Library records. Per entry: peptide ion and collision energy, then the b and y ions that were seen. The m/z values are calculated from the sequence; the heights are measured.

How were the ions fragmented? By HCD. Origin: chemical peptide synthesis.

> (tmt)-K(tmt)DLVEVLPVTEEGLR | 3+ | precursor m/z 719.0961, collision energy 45
m/z:351.731 int:1000 ann:b2++
m/z:522.329 int:640 ann:b5++
m/z:408.273 int:330 ann:b3++
m/z:900.479 int:300 ann:y8
m/z:457.807 int:270 ann:b4++
m/z:175.119 int:200 ann:y1
m/z:345.224 int:180 ann:y3
m/z:702.455 int:160 ann:b2
m/z:1043.650 int:150 ann:b5
m/z:571.863 int:140 ann:b6++
m/z:474.267 int:120 ann:y4
m/z:704.357 int:120 ann:y6
m/z:803.426 int:80 ann:y7
m/z:815.539 int:80 ann:b3
m/z:914.608 int:80 ann:b4
m/z:1013.563 int:60 ann:y9
m/z:628.405 int:50 ann:b7++
m/z:587.428 int:40 ann:b1
m/z:294.218 int:30 ann:b1++
m/z:603.310 int:30 ann:y5
m/z:1112.631 int:30 ann:y10
m/z:1142.719 int:30 ann:b6
m/z:1241.674 int:30 ann:y11
m/z:1453.826 int:20 ann:y13
m/z:288.203 int:10 ann:y2
m/z:1255.803 int:10 ann:b7
m/z:1340.742 int:10 ann:y12

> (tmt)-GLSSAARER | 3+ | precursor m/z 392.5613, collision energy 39
m/z:175.119 int:1000 ann:y1
m/z:400.276 int:560 ann:b2
m/z:487.308 int:440 ann:b3
m/z:574.340 int:410 ann:b4
m/z:287.192 int:400 ann:b1
m/z:304.162 int:250 ann:y2
m/z:445.246 int:200 ann:y8++
m/z:645.377 int:160 ann:b5
m/z:388.704 int:130 ann:y7++
m/z:436.761 int:120 ann:b7++
m/z:776.401 int:80 ann:y7
m/z:345.188 int:70 ann:y6++
m/z:266.154 int:60 ann:y4++
m/z:531.300 int:50 ann:y4
m/z:602.337 int:50 ann:y5
m/z:689.369 int:50 ann:y6
m/z:301.672 int:40 ann:y5++
m/z:230.635 int:30 ann:y3++

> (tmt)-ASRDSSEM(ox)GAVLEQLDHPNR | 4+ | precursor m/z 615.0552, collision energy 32
m/z:668.822 int:1000 ann:b11++
m/z:386.215 int:650 ann:y3
m/z:619.288 int:600 ann:b10++
m/z:523.274 int:550 ann:y4
m/z:789.885 int:550 ann:b13++
m/z:725.364 int:500 ann:b12++
m/z:638.300 int:400 ann:y5
m/z:262.140 int:350 ann:y4++
m/z:583.769 int:250 ann:b9++
m/z:751.385 int:250 ann:y6
m/z:853.914 int:250 ann:b14++
m/z:967.970 int:250 ann:b16++
m/z:691.335 int:150 ann:b17+++
m/z:879.443 int:150 ann:y7
m/z:1008.486 int:150 ann:y8
m/z:175.119 int:100 ann:y1
m/z:319.654 int:100 ann:y5++
m/z:376.196 int:100 ann:y6++
m/z:431.230 int:100 ann:y11+++
m/z:440.225 int:100 ann:y7++
m/z:481.741 int:100 ann:b7++
m/z:504.746 int:100 ann:y8++
m/z:561.289 int:50 ann:y9++
m/z:761.701 int:50 ann:b19+++

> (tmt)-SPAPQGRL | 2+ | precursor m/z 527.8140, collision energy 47
m/z:485.292 int:1000 ann:b3
m/z:317.202 int:420 ann:b1
m/z:738.426 int:240 ann:y7
m/z:570.336 int:170 ann:y5
m/z:710.403 int:70 ann:b5
m/z:288.203 int:60 ann:y2
m/z:345.224 int:50 ann:y3
m/z:132.102 int:40 ann:y1
m/z:414.255 int:40 ann:b2
m/z:462.267 int:40 ann:b7++
m/z:641.373 int:40 ann:y6
m/z:285.672 int:30 ann:y5++
m/z:473.283 int:30 ann:y4

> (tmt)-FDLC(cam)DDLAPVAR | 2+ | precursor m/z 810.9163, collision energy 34
m/z:626.398 int:1000 ann:y6
m/z:995.434 int:860 ann:b6
m/z:492.266 int:690 ann:b2
m/z:175.119 int:590 ann:y1
m/z:1129.567 int:540 ann:y10
m/z:741.425 int:520 ann:y7
m/z:1179.555 int:490 ann:b8
m/z:880.407 int:400 ann:b5
m/z:442.277 int:280 ann:y4
m/z:377.239 int:230 ann:b1
m/z:1244.594 int:220 ann:y11
m/z:1108.518 int:210 ann:b7
m/z:605.350 int:160 ann:b3
m/z:1016.483 int:150 ann:y9
m/z:513.314 int:100 ann:y5
m/z:1446.714 int:90 ann:b11
m/z:856.452 int:60 ann:y8
m/z:1375.677 int:50 ann:b10
m/z:246.156 int:40 ann:y2

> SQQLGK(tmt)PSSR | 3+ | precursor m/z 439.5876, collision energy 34
m/z:551.333 int:1000 ann:y8++
m/z:430.761 int:750 ann:y6++
m/z:487.303 int:630 ann:y7++
m/z:446.236 int:290 ann:y4
m/z:216.098 int:250 ann:b2
m/z:175.119 int:80 ann:y1
m/z:344.156 int:70 ann:b3
m/z:402.250 int:70 ann:y5++
m/z:223.622 int:30 ann:y4++
m/z:349.183 int:20 ann:y3
m/z:860.515 int:20 ann:y6
m/z:262.151 int:10 ann:y2
m/z:457.241 int:10 ann:b4

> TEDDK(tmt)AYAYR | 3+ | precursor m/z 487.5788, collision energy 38
m/z:615.819 int:1000 ann:y8++
m/z:500.793 int:390 ann:y6++
m/z:175.119 int:350 ann:y1
m/z:558.306 int:350 ann:y7++
m/z:572.283 int:260 ann:y4
m/z:643.320 int:250 ann:y5
m/z:231.098 int:220 ann:b2
m/z:409.219 int:220 ann:y3
m/z:680.341 int:210 ann:y9++
m/z:338.182 int:60 ann:y2
m/z:346.124 int:30 ann:b3
m/z:322.164 int:20 ann:y5++

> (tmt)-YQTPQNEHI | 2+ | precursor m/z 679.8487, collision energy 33
m/z:1090.537 int:1000 ann:b7
m/z:269.161 int:830 ann:y2
m/z:614.301 int:780 ann:b8++
m/z:622.340 int:680 ann:b3
m/z:847.451 int:340 ann:b5
m/z:961.494 int:250 ann:b6
m/z:393.234 int:210 ann:b1
m/z:521.292 int:190 ann:b2
m/z:737.358 int:180 ann:y6
m/z:398.203 int:100 ann:y3
m/z:512.246 int:90 ann:y4